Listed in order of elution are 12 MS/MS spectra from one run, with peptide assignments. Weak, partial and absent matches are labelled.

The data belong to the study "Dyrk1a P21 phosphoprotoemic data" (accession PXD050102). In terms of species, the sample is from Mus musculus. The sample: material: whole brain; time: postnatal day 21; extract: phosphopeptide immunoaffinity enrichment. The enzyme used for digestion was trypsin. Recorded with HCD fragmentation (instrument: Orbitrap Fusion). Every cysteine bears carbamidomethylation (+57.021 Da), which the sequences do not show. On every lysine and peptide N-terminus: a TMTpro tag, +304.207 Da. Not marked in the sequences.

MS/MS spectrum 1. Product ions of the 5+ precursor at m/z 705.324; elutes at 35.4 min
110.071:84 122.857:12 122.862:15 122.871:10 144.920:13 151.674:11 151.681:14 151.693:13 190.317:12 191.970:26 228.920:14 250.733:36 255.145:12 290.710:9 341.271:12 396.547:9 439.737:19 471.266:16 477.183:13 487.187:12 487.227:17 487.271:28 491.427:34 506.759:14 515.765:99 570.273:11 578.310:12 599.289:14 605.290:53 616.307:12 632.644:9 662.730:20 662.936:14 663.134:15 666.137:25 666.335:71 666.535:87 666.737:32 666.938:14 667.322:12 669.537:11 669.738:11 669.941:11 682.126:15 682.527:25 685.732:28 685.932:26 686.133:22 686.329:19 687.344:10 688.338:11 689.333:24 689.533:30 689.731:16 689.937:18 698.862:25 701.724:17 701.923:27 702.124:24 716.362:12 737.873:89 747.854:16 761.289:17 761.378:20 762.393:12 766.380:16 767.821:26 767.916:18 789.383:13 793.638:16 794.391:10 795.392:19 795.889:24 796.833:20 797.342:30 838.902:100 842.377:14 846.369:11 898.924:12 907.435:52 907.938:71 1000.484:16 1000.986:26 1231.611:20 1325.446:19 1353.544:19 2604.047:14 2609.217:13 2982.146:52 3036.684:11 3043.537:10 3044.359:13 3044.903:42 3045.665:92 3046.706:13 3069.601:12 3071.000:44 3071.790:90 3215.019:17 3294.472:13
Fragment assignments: [(471.266, "y4"), (762.393, "y6 +YQ"), (1231.611, "y11"), (616.307, "y11²⁺"), (737.873, "y13²⁺ +SR"), (795.392, "y14²⁺ +D"), (838.902, "y15²⁺ +S"), (907.435, "y16²⁺ +H"), (605.290, "y16³⁺"), (1000.484, "y18²⁺ +SV"), (667.322, "y18³⁺"), (766.380, "y21³⁺ +PSL"), (578.310, "b3 +GSE"), (439.737, "b6²⁺ +SGR"), (255.145, "y2-NH3"), (898.924, "y16-NH3²⁺"), (796.833, "b12-H2O²⁺"), (846.369, "b13-H2O²⁺"), (685.732, "precursor-H3PO4⁵⁺"), (701.724, "precursor-H2O⁵⁺"), (701.923, "precursor-NH3⁵⁺"), (110.071, "immonium H"), (685.932, "precursor-H3PO4⁵⁺ 13C"), (686.133, "precursor-H3PO4⁵⁺ 13C2"), (686.329, "precursor-H3PO4⁵⁺ 13C3"), (702.124, "precursor-NH3⁵⁺ 13C"), (795.889, "y14²⁺ 13C"), (797.342, "b12-H2O²⁺ 13C"), (907.938, "y16²⁺ 13C"), (1000.986, "y18²⁺ 13C")]
Top hit: GSESGRS[+79.9663]T[+79.9663]PSLSVHSDSRPPSSTYQQAPR
Confidence: weak, 40%
Other possibilities: GSESGRST[+79.9663]PS[+79.9663]LSVHSDSRPPSSTYQQAPR - very weak, 20%; GSESGRS[+79.9663]TPS[+79.9663]LSVHSDSRPPSSTYQQAPR - very weak, 10%; GSES[+79.9663]GRST[+79.9663]PSLSVHSDSRPPSSTYQQAPR - very weak, 5%
The site of the modification is ambiguous.
Observed mass: 3521.584 Da

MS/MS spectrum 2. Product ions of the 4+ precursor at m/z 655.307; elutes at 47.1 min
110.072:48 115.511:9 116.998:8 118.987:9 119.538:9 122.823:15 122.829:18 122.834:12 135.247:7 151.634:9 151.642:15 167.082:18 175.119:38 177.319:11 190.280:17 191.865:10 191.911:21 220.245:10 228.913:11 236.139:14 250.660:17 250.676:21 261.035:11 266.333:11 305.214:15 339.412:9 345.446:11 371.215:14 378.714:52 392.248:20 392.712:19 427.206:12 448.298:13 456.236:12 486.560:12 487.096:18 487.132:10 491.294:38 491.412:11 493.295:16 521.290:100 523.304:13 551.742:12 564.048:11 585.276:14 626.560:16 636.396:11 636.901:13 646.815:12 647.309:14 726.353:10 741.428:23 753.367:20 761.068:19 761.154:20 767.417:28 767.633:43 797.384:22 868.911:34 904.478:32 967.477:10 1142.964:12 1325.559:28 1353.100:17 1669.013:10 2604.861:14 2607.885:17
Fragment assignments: [(175.119, "y1 +R"), (427.206, "y3 +HD"), (767.417, "y6 +LVQ"), (904.478, "y7 +H"), (646.815, "y10²⁺ +MEQ"), (753.367, "y13²⁺ +GGV"), (868.911, "y16²⁺ +GSS"), (392.248, "b1 +S"), (521.290, "b2 +E"), (493.295, "a2"), (110.072, "immonium H"), (305.214, "intact tag")]
Top hit: SEPS[+79.9663]PGSSGGVMEQHLVQHDR
Confidence: strong, 90%
Mods: phosphorylation on S4
Intensity explained: 31%
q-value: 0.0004
Observed mass: 2617.199 Da

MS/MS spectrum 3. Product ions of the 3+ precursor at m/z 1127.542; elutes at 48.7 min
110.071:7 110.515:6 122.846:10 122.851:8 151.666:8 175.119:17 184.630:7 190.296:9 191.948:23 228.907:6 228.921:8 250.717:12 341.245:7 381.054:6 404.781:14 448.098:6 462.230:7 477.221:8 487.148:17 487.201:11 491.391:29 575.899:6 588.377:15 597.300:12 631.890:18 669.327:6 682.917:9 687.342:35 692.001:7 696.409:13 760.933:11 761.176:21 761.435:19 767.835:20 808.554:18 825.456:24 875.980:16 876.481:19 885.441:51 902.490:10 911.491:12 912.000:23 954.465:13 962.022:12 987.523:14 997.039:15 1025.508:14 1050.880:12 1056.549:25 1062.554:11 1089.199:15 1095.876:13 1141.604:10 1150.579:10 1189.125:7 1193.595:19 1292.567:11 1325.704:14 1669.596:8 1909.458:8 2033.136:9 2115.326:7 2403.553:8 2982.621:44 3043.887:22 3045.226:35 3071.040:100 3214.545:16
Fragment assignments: [(175.119, "y1 +R"), (462.230, "y4 +SAE"), (687.342, "y6 +PQ"), (885.441, "y8 +PT"), (808.554, "b2 +AK"), (404.781, "b2²⁺"), (588.377, "b6²⁺"), (631.890, "b7²⁺ +S"), (696.409, "b8²⁺ +E"), (760.933, "b9²⁺ +E"), (825.456, "b10²⁺ +E"), (875.980, "b11²⁺ +T"), (911.491, "b12²⁺ +A"), (962.022, "b13²⁺ +T"), (669.327, "y6-H2O"), (954.465, "y9-H3PO4"), (1025.508, "y10-H3PO4"), (1193.595, "y12-H3PO4"), (597.300, "y12-H3PO4²⁺"), (902.490, "b12-H2O²⁺"), (761.435, "b9²⁺ 13C"), (876.481, "b11²⁺ 13C"), (912.000, "b12²⁺ 13C")]
Top hit: AKPAAQSEEETATS[+79.9663]PAAS[+79.9663]PTPQSAER
Confidence: very strong, 98%
Mods: phosphorylation on S14 and phosphorylation on S18
Intensity explained: 38%
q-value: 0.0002
Observed mass: 3379.604 Da

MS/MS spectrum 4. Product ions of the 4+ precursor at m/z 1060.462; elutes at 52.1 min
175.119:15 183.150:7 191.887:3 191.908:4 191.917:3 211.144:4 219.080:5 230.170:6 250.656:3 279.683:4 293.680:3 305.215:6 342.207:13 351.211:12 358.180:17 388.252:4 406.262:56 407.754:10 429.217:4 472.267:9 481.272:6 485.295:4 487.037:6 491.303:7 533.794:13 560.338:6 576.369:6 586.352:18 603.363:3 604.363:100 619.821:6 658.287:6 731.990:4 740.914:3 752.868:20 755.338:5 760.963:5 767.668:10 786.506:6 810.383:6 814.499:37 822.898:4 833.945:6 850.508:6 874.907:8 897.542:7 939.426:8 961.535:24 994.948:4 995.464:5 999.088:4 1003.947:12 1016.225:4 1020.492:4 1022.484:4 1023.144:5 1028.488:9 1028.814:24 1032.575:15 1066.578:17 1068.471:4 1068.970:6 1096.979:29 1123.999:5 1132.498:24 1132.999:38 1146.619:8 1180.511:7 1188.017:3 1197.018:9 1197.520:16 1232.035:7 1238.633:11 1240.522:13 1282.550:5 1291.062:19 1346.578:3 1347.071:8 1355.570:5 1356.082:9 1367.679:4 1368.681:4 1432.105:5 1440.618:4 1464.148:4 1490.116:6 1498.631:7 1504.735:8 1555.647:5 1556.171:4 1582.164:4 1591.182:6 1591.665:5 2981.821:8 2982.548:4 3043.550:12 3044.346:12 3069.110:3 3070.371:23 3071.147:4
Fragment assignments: [(175.119, "y1 +R"), (850.508, "y4 +NKE"), (1066.578, "y6 +SE"), (533.794, "y6²⁺"), (1238.633, "y8 +GD"), (619.821, "y8²⁺"), (1367.679, "y9 +E"), (1504.735, "y10 +H"), (752.868, "y10²⁺"), (810.383, "y11²⁺ +D"), (874.907, "y12²⁺ +E"), (939.426, "y13²⁺ +E"), (1003.947, "y14²⁺ +E"), (1068.471, "y15²⁺ +E"), (1096.979, "y16²⁺ +G"), (1132.498, "y17²⁺ +A"), (755.338, "y17³⁺"), (1197.018, "y18²⁺ +E"), (1291.062, "y20²⁺ +TS"), (1355.570, "y21²⁺ +E"), (406.262, "b1 +T"), (604.363, "b3 +PT"), (814.499, "b5 +PL"), (961.535, "b6 +M[+15.9949]"), (1032.575, "b7 +A"), (1146.619, "b8 +N"), (481.272, "y5-H2O²⁺"), (994.948, "y14-H2O²⁺"), (1188.017, "y18-H2O²⁺"), (1232.035, "y19-NH3²⁺"), (1282.550, "y20-NH3²⁺"), (1346.578, "y21-H2O²⁺"), (1347.071, "y21-NH3²⁺"), (1440.618, "y23-H3PO4²⁺"), (586.352, "b3-H2O"), (897.542, "b6-CH4SO"), (576.369, "a3"), (786.506, "a5"), (183.150, "internal-PL-CO"), (211.144, "internal-PL"), (219.080, "internal-M[+15.9949]A"), (358.180, "internal-PLM[+15.9949]"), (429.217, "internal-PLM[+15.9949]A"), (658.287, "internal-PLM[+15.9949]AND"), (305.215, "intact tag"), (1068.970, "y15²⁺ 13C"), (1132.999, "y17²⁺ 13C"), (1197.520, "y18²⁺ 13C"), (1356.082, "y21²⁺ 13C"), (1368.681, "y9 13C")]
Top hit: TPTPLM[+15.9949]ANDS[+79.9663]TETSEAGEEEEDHEGDSENKER
Confidence: moderate, 65%
Other possibilities: TPTPLM[+15.9949]ANDST[+79.9663]ETSEAGEEEEDHEGDSENKER - very weak, 25%; TPTPLM[+15.9949]ANDSTET[+79.9663]SEAGEEEEDHEGDSENKER - very weak, 5%
The site of the modification is ambiguous.
Observed mass: 4237.819 Da

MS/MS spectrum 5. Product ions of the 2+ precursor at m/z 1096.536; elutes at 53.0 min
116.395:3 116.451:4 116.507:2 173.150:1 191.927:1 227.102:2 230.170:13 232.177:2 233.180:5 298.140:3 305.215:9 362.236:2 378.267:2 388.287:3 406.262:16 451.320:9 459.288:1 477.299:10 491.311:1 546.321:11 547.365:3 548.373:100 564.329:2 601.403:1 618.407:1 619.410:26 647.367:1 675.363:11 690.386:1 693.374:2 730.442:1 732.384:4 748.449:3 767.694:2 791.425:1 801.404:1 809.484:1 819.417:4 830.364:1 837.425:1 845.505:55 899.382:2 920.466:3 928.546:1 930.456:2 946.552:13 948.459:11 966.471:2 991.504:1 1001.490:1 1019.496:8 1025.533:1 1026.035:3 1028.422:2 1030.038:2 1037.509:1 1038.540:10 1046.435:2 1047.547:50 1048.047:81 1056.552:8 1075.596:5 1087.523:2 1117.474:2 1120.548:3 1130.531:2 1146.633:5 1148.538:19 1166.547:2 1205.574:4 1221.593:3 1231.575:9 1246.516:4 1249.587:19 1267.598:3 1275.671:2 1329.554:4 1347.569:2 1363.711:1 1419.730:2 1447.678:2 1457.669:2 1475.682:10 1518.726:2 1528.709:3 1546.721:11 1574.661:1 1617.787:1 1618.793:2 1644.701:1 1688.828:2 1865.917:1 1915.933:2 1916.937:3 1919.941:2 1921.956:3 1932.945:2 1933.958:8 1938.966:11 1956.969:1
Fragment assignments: [(451.320, "y1 +K"), (548.373, "y2 +P"), (619.410, "y3 +A"), (748.449, "y4 +E"), (845.505, "y5 +P"), (946.552, "y6 +T"), (1075.596, "y7 +E"), (1146.633, "y8 +A"), (1275.671, "y9 +E"), (1419.730, "y11 +GS"), (406.262, "b1 +T"), (477.299, "b2 +A"), (830.364, "b5 +S[+79.9663]EG"), (1046.435, "b7 +SE"), (1117.474, "b8 +A"), (1246.516, "b9 +E"), (1347.569, "b10 +T"), (1644.701, "b13 +PEA"), (601.403, "y3-H2O"), (730.442, "y4-H2O"), (928.546, "y6-H2O"), (1617.787, "y13-H3PO4"), (1688.828, "y14-H3PO4"), (459.288, "b2-H2O"), (546.321, "b3-H3PO4"), (675.363, "b4-H3PO4"), (732.384, "b5-H3PO4"), (819.417, "b6-H3PO4"), (899.382, "b6-H2O"), (948.459, "b7-H3PO4"), (1028.422, "b7-H2O"), (1019.496, "b8-H3PO4"), (1148.538, "b9-H3PO4"), (1249.587, "b10-H3PO4"), (1329.554, "b10-H2O"), (1475.682, "b12-H3PO4"), (1546.721, "b13-H3PO4"), (378.267, "a1"), (1047.547, "precursor-H3PO4²⁺"), (1087.523, "precursor-H2O²⁺"), (227.102, "internal-PE"), (298.140, "internal-PEA"), (305.215, "intact tag"), (1048.047, "precursor-H3PO4²⁺ 13C"), (1618.793, "y13-H3PO4 13C")]
Top hit: TAS[+79.9663]EGSEAETPEAPK
Confidence: very strong, 98%
Mods: phosphorylation on S3
Intensity explained: 77%
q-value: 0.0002
Observed mass: 2191.057 Da

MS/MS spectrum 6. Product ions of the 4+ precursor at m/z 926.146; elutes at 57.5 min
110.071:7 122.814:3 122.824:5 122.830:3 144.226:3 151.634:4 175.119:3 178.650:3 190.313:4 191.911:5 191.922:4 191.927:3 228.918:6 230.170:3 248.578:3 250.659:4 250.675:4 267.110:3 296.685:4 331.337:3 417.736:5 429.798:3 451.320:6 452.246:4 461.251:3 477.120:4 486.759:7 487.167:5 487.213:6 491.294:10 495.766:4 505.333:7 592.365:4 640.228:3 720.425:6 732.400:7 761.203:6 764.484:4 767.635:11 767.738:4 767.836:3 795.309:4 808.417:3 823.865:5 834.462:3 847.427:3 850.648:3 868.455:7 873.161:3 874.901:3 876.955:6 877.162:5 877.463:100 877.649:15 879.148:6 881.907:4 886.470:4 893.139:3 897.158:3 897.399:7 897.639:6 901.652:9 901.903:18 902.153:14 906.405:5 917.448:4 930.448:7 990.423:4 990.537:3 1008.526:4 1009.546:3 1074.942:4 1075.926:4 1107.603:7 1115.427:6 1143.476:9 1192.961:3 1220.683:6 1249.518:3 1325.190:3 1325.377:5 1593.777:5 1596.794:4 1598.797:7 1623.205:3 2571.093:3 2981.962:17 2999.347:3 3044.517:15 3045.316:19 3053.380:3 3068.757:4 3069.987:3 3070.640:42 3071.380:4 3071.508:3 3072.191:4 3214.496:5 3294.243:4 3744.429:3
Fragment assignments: [(175.119, "y1 +R"), (732.400, "y6"), (847.427, "y7 +D"), (1143.476, "y9 +ES[+79.9663]"), (505.333, "b2 +SI"), (592.365, "b3 +S"), (720.425, "b4 +Q"), (834.462, "b5 +N"), (1008.526, "b7 +SS"), (1107.603, "b8 +V"), (1220.683, "b9 +L"), (808.417, "b12²⁺ +HEE"), (930.448, "b14²⁺ +ED"), (1598.797, "b12-NH3"), (901.652, "precursor-H3PO4⁴⁺"), (110.071, "immonium H"), (901.903, "precursor-H3PO4⁴⁺ 13C"), (902.153, "precursor-H3PO4⁴⁺ 13C2")]
Top hit: SISQNSSVLHEEEDERSCS[+79.9663]ES[+79.9663]DTQLSQR
Confidence: weak, 50%
Other possibilities: SISQNSSVLHEEEDERS[+79.9663]CSES[+79.9663]DTQLSQR - very weak, 30%; SISQNSSVLHEEEDERS[+79.9663]CS[+79.9663]ESDTQLSQR - very weak, 10%
The site of the modification is ambiguous.
Observed mass: 3700.555 Da

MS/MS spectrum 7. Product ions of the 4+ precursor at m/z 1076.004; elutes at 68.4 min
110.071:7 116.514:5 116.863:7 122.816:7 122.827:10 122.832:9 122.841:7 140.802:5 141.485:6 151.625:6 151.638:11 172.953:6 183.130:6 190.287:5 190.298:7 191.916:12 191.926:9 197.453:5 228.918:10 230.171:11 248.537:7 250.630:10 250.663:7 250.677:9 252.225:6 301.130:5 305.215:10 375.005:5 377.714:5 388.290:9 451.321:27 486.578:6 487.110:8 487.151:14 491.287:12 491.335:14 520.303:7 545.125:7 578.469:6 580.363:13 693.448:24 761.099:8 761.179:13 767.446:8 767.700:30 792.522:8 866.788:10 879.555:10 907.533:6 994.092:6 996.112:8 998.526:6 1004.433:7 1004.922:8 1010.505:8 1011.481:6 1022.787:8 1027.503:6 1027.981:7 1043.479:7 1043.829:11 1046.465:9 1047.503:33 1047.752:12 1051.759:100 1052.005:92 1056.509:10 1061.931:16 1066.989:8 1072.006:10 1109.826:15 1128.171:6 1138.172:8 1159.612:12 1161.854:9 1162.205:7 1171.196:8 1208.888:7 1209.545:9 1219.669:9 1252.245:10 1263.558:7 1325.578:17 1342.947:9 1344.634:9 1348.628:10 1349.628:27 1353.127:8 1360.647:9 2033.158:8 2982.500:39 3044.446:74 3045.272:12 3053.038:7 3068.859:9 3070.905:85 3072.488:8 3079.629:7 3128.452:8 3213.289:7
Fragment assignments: [(451.321, "y1 +K"), (580.363, "y2 +E"), (693.448, "y3 +L"), (792.522, "y4 +V"), (879.555, "y5 +S"), (1219.669, "y8 +PNE"), (491.287, "b2 +EG"), (305.215, "intact tag")]
Top hit: EGEET[+79.9663]EGSEEEDRENDKAEETPNESVLEK
Confidence: weak, 50%
Other possibilities: EGEETEGSEEEDRENDKAEET[+79.9663]PNESVLEK - very weak, 20%; EGEETEGS[+79.9663]EEEDRENDKAEETPNESVLEK - very weak, 15%
The site of the modification is ambiguous.
Observed mass: 4299.987 Da

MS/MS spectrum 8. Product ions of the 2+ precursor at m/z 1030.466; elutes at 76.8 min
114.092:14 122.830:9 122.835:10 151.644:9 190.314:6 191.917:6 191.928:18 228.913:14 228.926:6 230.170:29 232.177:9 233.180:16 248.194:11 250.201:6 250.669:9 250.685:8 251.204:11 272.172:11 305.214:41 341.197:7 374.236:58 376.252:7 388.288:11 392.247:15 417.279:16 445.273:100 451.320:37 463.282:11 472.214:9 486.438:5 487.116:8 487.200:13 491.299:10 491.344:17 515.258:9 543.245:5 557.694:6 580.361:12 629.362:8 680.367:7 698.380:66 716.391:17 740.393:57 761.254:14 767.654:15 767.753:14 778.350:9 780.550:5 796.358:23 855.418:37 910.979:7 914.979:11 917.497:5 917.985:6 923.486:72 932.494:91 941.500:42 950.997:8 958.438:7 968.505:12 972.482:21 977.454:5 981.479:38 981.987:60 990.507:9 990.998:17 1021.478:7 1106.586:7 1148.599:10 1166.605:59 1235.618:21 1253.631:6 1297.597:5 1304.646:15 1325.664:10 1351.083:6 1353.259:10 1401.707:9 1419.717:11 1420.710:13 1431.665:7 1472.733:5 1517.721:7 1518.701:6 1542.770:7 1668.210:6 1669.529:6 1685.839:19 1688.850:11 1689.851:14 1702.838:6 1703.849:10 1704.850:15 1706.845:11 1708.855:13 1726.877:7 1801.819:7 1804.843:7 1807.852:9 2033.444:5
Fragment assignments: [(451.320, "y1 +K"), (580.361, "y2 +E"), (740.393, "y3 +C"), (855.418, "y4 +D"), (968.505, "y5 +L"), (1166.605, "y7 +PT"), (472.214, "b1 +S[+79.9663]"), (543.245, "b2 +A"), (1148.599, "y7-H2O"), (1235.618, "y8-H3PO4"), (1419.717, "y10-H3PO4"), (445.273, "b2-H3PO4"), (629.362, "b4-H3PO4"), (796.358, "b5-H3PO4"), (515.258, "a2"), (981.479, "precursor-H3PO4²⁺"), (305.214, "intact tag"), (981.987, "precursor-H3PO4²⁺ 13C"), (1420.710, "y10-H3PO4 13C")]
Top hit: S[+79.9663]APSS[+79.9663]PTLDCEK
Confidence: moderate, 80%
Other possibilities: SAPS[+79.9663]S[+79.9663]PTLDCEK - very weak, 10%; S[+79.9663]APS[+79.9663]SPTLDCEK - very weak, 5%
The site of the modification is ambiguous.
Observed mass: 2058.917 Da

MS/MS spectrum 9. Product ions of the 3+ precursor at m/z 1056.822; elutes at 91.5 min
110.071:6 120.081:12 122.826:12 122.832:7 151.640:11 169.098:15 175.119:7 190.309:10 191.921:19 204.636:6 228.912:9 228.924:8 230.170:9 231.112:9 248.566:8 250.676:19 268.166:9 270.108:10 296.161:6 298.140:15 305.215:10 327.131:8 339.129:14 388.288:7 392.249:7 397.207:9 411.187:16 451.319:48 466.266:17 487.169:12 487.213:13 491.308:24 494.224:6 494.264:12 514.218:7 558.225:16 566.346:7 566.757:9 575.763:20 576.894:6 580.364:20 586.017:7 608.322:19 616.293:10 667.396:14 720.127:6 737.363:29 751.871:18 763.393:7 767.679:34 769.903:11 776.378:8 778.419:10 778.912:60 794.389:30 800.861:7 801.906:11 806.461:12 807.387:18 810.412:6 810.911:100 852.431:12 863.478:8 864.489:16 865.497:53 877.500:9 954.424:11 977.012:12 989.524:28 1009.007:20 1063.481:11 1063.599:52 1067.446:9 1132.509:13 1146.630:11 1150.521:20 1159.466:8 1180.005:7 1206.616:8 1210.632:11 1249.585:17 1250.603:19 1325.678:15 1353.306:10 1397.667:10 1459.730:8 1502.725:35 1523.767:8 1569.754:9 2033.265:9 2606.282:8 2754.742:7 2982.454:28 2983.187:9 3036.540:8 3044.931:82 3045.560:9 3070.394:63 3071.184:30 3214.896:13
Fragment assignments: [(451.319, "y1 +K"), (580.364, "y2 +E"), (806.461, "y4 +PE"), (863.478, "y5 +G"), (800.861, "y12²⁺"), (392.249, "b1 +S"), (608.322, "b3 +SE"), (737.363, "b4 +E"), (794.389, "b5 +G"), (1063.481, "b8 +PGD"), (1150.521, "b9 +S"), (1249.585, "b10 +V"), (989.524, "y7-H3PO4"), (1502.725, "y12-H3PO4"), (751.871, "y12-H3PO4²⁺"), (776.378, "b5-H2O"), (1132.509, "b9-H2O"), (270.108, "internal-PGD"), (298.140, "internal-PAE"), (327.131, "internal-GPGD"), (514.218, "internal-PAESE"), (120.081, "immonium F"), (305.215, "intact tag")]
Top hit: SSEEGPGDSVFTAPAESEGS[+79.9663]GPEEK
Confidence: strong, 90%
Other possibilities: SSEEGPGDSVFTAPAES[+79.9663]EGSGPEEK - very weak, 5%
The site of the modification is ambiguous.
Mods: phosphorylation on S20
Intensity explained: 24%
Observed mass: 3167.444 Da

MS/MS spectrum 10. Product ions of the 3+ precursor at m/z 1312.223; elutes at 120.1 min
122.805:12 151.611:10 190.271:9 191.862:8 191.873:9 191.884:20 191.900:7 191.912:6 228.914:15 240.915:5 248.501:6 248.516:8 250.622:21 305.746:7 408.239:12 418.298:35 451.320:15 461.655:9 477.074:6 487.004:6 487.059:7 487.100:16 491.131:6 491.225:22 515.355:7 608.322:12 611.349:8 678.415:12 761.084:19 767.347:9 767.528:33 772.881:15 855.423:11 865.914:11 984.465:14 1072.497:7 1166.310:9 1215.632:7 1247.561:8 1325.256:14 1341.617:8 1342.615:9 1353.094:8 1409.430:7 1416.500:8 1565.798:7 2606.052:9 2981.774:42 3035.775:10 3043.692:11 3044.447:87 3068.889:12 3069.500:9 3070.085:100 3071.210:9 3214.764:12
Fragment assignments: [(451.320, "y1 +K"), (611.349, "y2 +C"), (855.423, "y4 +DE"), (984.465, "y5 +E"), (1341.617, "y8 +DEI"), (418.298, "b1 +L"), (515.355, "b2 +P"), (678.415, "b3 +Y"), (408.239, "b4²⁺ +H"), (1215.632, "b8"), (608.322, "b8²⁺"), (772.881, "b11²⁺ +AEE"), (865.914, "b13²⁺ +GE"), (1342.615, "y8 13C")]
Top hit: LPYHLGDDAEEGEVS[+79.9663]DEDS[+79.9663]ADEIEDECK
Confidence: strong, 90%
Mods: phosphorylation on S15 and phosphorylation on S19
Intensity explained: 21%
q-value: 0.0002
Observed mass: 3933.647 Da

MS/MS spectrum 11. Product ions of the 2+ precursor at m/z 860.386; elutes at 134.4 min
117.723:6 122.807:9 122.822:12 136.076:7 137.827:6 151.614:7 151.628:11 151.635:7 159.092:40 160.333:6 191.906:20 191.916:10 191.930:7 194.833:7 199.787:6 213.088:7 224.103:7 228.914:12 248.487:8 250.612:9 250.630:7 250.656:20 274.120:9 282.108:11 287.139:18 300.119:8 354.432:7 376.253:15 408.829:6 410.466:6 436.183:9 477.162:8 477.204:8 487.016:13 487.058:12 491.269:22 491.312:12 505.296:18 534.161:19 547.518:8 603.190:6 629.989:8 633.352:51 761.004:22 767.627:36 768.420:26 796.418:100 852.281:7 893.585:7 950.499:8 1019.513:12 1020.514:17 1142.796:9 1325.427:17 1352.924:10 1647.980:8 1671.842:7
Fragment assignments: [(376.253, "b1 +A"), (505.296, "b2 +E"), (633.352, "b3 +Q"), (796.418, "b4 +Y"), (950.499, "b6 +PG"), (1019.513, "b7-H3PO4"), (768.420, "a4"), (282.108, "internal-PDS-H2O"), (300.119, "internal-PDS"), (534.161, "internal-PGS[+79.9663]PD"), (136.076, "immonium Y"), (159.092, "immonium W")]
Top hit: AEQYPGS[+79.9663]PDSWV
Confidence: moderate, 70%
Other possibilities: AEQYPGSPDS[+79.9663]WV - very weak, 25%
The site of the modification is ambiguous.
Observed mass: 1718.757 Da

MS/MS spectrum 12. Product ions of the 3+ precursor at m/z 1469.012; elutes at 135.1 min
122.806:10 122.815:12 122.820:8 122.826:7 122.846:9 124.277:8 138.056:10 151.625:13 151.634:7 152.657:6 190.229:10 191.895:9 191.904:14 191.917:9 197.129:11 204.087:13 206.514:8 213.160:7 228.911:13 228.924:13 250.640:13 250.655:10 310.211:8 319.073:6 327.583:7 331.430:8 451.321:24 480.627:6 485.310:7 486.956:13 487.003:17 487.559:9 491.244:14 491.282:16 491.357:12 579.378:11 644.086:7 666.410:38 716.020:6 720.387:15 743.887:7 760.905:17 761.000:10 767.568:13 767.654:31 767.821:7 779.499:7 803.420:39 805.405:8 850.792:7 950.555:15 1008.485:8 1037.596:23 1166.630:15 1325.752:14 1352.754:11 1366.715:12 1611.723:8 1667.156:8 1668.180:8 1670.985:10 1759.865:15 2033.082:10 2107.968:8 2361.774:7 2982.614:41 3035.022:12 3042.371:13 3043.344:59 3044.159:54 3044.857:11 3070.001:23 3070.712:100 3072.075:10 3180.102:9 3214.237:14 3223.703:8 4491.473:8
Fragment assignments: [(451.321, "y1 +K"), (579.378, "y2 +Q"), (666.410, "y3 +S"), (779.499, "y4 +I"), (950.555, "y6 +GN"), (1037.596, "y7 +S"), (1166.630, "y8 +E"), (1366.715, "y10 +EA"), (720.387, "b4"), (803.420, "b5-H3PO4"), (1611.723, "b13-H3PO4")]
Top hit: SAQET[+79.9663]PESSLAGS[+79.9663]PDTESPVLVNDYEAESGNISQK
Confidence: weak, 40%
Other possibilities: SAQET[+79.9663]PESSLAGSPDTES[+79.9663]PVLVNDYEAESGNISQK - very weak, 15%; SAQET[+79.9663]PESS[+79.9663]LAGSPDTESPVLVNDYEAESGNISQK - very weak, 10%; SAQET[+79.9663]PES[+79.9663]SLAGSPDTESPVLVNDYEAESGNISQK - very weak, 10%
The site of the modification is ambiguous.
Observed mass: 4404.014 Da